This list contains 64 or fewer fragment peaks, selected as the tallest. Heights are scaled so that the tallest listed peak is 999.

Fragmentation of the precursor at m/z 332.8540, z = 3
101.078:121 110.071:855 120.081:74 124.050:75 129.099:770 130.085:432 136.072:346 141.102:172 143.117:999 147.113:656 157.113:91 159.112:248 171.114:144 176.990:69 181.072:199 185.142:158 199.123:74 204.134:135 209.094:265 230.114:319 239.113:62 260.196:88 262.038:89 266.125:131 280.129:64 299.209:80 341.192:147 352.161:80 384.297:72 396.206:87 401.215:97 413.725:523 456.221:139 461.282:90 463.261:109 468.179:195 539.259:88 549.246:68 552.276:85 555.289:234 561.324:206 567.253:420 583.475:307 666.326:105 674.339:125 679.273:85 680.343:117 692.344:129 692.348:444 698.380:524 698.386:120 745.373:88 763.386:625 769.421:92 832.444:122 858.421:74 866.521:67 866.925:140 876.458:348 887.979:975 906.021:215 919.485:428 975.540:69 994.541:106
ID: AVGAHSDVIK
Confidence in the match: 0.99
Modified residues: none | Monoisotopic mass: 995.5400 Da | Share of listed intensity explained: 30% | Bonds covered: 7 of 9 | Order not shown by the fragments: S6-V8
Peak identities: 147.113 (y1 +K), 260.196 (y2 +I), 561.324 (y5 +SDV), 698.386 (y6 +H), 769.421 (y7 +A), 413.725 (y8++ +G), 463.261 (y9++ +V), 171.114 (b2 +AV), 130.085 (y1-NH3), 143.117 (a2), 266.125 (int. GAH), 110.071 (immonium H)

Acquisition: The proteins were cleaved with trypsin.